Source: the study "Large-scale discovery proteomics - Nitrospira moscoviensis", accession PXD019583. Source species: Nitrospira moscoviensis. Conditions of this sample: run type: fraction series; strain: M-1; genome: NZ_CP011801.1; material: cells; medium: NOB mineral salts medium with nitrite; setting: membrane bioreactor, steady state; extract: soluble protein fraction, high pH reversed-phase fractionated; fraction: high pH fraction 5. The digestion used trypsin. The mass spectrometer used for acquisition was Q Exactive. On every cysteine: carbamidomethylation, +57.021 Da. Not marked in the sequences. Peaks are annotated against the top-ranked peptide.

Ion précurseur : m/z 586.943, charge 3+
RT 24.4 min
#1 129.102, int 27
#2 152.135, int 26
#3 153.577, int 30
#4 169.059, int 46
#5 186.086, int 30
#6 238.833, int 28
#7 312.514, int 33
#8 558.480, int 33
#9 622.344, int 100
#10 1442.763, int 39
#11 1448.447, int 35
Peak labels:
y6: 622.34
b2-NH3: 169.06
b2: 186.09
Best hit: GQPGQAGWMSHPAAHAR (low)